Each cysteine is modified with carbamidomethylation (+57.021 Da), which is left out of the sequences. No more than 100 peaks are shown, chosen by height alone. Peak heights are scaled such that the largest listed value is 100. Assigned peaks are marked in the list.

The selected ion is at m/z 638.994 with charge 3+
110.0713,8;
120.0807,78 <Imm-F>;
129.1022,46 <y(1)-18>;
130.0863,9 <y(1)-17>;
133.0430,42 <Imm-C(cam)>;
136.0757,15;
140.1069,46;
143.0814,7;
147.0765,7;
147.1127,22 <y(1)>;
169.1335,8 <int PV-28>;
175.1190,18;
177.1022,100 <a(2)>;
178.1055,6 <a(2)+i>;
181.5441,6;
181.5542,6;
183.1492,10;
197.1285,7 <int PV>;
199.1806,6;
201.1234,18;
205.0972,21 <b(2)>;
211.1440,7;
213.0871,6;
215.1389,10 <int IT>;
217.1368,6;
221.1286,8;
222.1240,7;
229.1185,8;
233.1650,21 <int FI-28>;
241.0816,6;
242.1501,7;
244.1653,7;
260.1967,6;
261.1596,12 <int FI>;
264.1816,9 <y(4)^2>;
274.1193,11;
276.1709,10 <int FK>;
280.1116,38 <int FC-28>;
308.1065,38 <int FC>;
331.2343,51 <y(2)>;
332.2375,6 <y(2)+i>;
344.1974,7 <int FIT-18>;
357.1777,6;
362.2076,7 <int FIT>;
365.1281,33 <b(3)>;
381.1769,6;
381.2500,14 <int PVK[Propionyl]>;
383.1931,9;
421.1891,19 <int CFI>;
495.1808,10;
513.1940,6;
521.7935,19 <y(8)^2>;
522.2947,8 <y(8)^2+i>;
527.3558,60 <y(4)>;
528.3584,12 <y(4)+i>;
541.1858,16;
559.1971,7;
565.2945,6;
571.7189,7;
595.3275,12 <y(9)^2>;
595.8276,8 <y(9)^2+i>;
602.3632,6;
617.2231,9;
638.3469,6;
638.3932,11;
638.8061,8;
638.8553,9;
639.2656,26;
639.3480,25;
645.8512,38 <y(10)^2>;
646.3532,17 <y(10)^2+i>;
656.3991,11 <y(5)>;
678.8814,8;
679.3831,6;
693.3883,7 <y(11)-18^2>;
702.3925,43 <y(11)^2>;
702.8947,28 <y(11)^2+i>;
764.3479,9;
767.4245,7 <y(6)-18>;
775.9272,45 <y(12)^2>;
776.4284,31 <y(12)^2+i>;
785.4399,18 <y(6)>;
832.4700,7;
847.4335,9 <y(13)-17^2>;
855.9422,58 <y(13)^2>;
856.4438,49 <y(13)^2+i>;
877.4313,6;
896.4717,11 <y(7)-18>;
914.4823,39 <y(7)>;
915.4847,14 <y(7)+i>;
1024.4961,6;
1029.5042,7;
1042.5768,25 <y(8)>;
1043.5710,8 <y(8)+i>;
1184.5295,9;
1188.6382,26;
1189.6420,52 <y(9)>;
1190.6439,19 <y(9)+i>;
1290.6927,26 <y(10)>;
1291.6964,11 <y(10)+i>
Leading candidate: GFCFITFKEEEPVK[Propionyl]K (prob. 90%)
Modifications: propionylation on K14; Bonds covered: 12 of 14; Protein: Heterogeneous nuclear ribonucleoprotein D0 (HNRNPD, Q14103); Taxon: Homo sapiens; Neutral mass: 1913.960 Da; Residues the ladder does not order: G1-F2, P12-V13

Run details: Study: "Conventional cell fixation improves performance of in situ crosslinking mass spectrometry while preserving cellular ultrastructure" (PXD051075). Organisms in this study: Escherichia coli and Homo sapiens. Sample conditions: strain: A549; material: cells; treatment: no fixation; dose: 1 mM labeling reagent; time: 30 min labeling; medium: Ham's F-12K with 10% FBS. Proteins were subjected to digestion with trypsin. The instrument was Orbitrap Eclipse, and the fragmentation method was HCD.